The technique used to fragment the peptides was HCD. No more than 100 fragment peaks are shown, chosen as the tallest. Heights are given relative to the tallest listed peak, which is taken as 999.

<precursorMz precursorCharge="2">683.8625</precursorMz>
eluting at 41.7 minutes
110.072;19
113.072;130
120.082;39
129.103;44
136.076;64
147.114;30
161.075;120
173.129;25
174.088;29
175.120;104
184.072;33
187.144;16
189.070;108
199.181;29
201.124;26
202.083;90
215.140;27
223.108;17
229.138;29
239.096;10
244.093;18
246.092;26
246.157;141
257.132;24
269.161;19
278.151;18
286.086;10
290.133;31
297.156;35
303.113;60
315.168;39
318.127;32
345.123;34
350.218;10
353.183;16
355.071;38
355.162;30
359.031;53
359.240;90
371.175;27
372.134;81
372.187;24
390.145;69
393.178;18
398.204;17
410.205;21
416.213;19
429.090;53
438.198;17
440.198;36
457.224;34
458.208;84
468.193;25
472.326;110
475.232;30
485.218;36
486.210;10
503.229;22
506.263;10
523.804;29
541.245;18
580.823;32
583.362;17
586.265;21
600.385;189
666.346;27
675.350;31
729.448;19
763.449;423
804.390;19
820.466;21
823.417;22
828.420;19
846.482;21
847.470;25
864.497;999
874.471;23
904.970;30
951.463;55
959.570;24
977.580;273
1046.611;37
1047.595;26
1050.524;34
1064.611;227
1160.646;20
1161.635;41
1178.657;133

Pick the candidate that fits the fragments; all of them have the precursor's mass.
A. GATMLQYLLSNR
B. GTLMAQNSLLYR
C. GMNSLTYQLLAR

Answer: C (GMNSLTYQLLAR).

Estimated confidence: 99%
Identified fragments: immonium Y (136.076), a2 (161.075), int SL-CO (173.129), int NS-CO (174.088), y1 (175.120), int NS-H2O (184.072), int LT-CO (187.144), b2 (189.070), int SL (201.124), int NS (202.083), int LT (215.140), int MN (246.092), y2 (246.157), b3-NH3 (286.086), int NSL-H2O (297.156), b3 (303.113), int NSL (315.168), y3 (359.240), b4-H2O (372.134), b4 (390.145), int TYQ (393.178), int NSLT (416.213), y4 (472.326), a5 (475.232), b5-H2O (485.218), b5 (503.229), int LTYQ (506.263), y9-H2O(2+) (523.804), y10-H2O(2+) (580.823), y5-NH3 (583.362), b6-H2O (586.265), y5 (600.385), p-NH3(2+) (675.350), y6 (763.449), y7-H2O (846.482), y7-NH3 (847.470), y7 (864.497), y8-H2O (959.570), y8 (977.580), y9-H2O (1046.611), y9-NH3 (1047.595), y9 (1064.611), y10-H2O (1160.646), y10-NH3 (1161.635), y10 (1178.657)